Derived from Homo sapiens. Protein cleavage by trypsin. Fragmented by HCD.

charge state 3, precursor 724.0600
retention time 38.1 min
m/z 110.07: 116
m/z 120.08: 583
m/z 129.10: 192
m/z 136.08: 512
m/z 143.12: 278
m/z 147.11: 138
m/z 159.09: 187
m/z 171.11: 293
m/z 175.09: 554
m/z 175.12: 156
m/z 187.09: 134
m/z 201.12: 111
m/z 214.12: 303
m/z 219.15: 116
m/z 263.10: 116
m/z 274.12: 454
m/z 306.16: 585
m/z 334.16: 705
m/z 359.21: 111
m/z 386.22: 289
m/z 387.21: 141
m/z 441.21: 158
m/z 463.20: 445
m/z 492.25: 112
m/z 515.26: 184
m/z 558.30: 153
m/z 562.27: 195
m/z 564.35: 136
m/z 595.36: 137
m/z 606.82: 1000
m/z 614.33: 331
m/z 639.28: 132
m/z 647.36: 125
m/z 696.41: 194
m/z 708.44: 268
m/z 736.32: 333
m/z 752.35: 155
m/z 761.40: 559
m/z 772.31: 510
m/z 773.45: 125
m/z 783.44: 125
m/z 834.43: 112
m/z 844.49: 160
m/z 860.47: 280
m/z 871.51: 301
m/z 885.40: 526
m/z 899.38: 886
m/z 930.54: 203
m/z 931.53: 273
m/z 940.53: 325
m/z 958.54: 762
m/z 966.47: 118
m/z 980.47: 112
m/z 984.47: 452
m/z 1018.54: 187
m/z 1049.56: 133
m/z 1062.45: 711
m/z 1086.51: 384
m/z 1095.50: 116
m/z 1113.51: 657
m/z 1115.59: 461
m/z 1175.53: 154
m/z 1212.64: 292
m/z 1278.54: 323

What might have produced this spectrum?
LREPVLYSPPSAVFVEPNR
Match confidence: 99%

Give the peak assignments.
120.08: Imm-F
136.08: Imm-Y
175.12: y1
386.22: y3
515.26: y4
558.30: y10²⁺
595.36: b5
606.82: y11²⁺
614.33: y5
647.36: b12-NH3²⁺
708.44: b6
761.40: y6
860.47: y7
871.51: b7
930.54: a8
940.53: b8-H2O
958.54: b8
1018.54: y9
1115.59: y10
1212.64: y11

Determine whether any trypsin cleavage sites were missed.
1: after R2.

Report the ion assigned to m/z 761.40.
m/z 761.40 is assigned as y6, that is, the last 6 residues (FVEPNR), charge 1+.